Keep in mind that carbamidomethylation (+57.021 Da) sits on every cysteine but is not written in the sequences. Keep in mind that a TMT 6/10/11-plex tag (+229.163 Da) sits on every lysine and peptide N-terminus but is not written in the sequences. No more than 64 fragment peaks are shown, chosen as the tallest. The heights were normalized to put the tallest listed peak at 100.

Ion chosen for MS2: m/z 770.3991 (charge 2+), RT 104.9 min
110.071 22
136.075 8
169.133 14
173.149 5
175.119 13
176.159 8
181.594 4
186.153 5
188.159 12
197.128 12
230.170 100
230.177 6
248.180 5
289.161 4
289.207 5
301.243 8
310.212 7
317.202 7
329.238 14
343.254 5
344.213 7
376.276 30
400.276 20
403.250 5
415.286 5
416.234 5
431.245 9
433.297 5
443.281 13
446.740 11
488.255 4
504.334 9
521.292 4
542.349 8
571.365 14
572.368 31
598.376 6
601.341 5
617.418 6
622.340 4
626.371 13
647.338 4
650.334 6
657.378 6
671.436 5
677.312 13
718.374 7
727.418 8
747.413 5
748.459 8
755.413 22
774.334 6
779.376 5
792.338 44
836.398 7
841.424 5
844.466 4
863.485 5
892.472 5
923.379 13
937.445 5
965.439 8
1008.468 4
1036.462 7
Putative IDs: {"SNMDDMLQK": "very high, 99%"}
Formula: C58[13C]8H112N14[15N]2O21S2; Share of listed intensity explained: 40%; Backbone bonds with an ion: 7 of 8; Measured neutral mass: 1538.784 Da; Peptide ends: one end was not made by the enzyme; Residues whose order the peaks leave open: M3-D4
Fragment annotation:
  230.170 intact tag
  289.207 a1
  317.202 b1
  376.276 y1
  403.250 a2
  431.245 b2
  504.334 y2
  617.418 y3
  677.312 b4
  748.459 y4
  774.334 b5-H2O
  792.338 b5
  863.485 y5
  923.379 b6
  1008.468 a7
  1036.462 b7

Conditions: Source organism: Sus scrofa domesticus. Sample details: material: lung tissue; tmt mix: control and hydrogen sulfide inhalation lung samples; fraction: fraction 4. Proteins were digested with trypsin. Data were collected with HCD fragmentation on Orbitrap Fusion Lumos.